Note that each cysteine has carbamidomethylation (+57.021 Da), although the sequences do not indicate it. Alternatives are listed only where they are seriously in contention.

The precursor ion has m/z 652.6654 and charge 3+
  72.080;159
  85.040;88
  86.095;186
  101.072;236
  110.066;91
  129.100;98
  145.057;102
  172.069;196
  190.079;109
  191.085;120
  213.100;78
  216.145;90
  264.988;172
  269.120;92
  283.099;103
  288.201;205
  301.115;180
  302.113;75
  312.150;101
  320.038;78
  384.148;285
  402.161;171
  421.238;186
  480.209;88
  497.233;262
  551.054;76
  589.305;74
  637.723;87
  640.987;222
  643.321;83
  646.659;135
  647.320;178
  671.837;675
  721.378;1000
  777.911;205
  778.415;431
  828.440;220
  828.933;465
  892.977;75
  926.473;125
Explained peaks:
m/z 288.201: y2+ +LR
m/z 421.238: y7++
m/z 643.321: y11++
m/z 671.837: y12++ +G
m/z 721.378: y13++ +V
m/z 777.911: y14++ +I
m/z 828.440: y15++ +T
m/z 301.115: b3+ +DGQ
m/z 402.161: b4+ +T
m/z 283.099: b3-H2O+
m/z 384.148: b4-H2O+
m/z 497.233: b5-H2O+
m/z 646.659: parent-H2O+++
m/z 72.080: imm(V)
m/z 86.095: imm(L/I)
m/z 101.072: imm(Q)
Candidate sequences:
- DGQTIVGVETDRPNGELR	90%
Molecular formula: C80H134N26O31 | Monoisotopic mass: 1954.9708 Da | Error: +1.8 ppm | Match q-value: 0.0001 | Protein's organism: Haloferax mediterranei

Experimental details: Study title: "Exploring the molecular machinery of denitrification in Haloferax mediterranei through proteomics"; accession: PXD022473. The sample was obtained from Haloferax mediterranei ATCC 33500. Experimental condition: strain: R-4 (ATCC 33500); material: membrane fraction (detergent micelles); genotype: wild type; treatment: anaerobic with 50 mM nitrate (denitrifying); time: 6 days anaerobic incubation; medium: 20% salt water with 0.5% yeast extract; extract: Triton X-100 solubilised membrane proteins; method: reversed-phase peptide LC, positive ESI QTOF, Auto MS/MS. Digest: trypsin. Fragment ions were generated by CID.